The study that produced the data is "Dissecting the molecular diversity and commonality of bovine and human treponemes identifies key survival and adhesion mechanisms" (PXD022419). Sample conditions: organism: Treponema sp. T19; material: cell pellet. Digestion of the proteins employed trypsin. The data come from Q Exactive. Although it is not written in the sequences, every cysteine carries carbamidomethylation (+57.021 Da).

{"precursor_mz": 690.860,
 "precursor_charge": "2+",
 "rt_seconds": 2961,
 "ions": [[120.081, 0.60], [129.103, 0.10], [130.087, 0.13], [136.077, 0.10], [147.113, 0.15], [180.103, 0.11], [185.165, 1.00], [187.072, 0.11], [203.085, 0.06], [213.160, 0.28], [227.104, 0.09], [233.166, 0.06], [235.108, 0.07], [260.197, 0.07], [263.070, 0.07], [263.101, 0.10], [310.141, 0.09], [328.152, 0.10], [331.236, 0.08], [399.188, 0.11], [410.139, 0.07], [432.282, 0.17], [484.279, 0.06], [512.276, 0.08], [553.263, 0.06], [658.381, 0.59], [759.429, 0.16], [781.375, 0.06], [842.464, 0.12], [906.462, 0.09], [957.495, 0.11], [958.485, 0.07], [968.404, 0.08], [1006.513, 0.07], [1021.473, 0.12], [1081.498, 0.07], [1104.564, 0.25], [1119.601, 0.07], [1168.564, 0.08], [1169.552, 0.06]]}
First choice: VIFDM(+15.99)TPETALK
Match probability: 99%
Molecular formula: C62H101N13O20S
Monoisotopic mass: 1379.7007 Da
Explained intensity: 81%
Bond coverage: 8 of 11
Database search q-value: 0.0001
Protein match: Chemotaxis phosphatase CheX-like domain-containing protein (HMPREF9195_02114, A0AA87NPF9)
Location: 56-67
Observed mass: 1379.705 Da
Fragment matches: Imm-F 120.081, y1-H2O 129.103, y1-NH3 130.087, y1 147.113, a2 185.165, b2 213.160, internal-PE 227.104, internal-FD-CO 235.108, y2 260.197, internal-DM(+15.99) 263.070, internal-FD 263.101, internal-TPE-H2O 310.141, internal-TPE 328.152, y3 331.236, internal-PETA 399.188, internal-FDM(+15.99) 410.139, y4 432.282, internal-PETAL 512.276, y6 658.381, y7 759.429, y8-CH4SO 842.464, y8 906.462, y9-CH4SO 957.495, y10-CH4SO 1104.564, y10 1168.564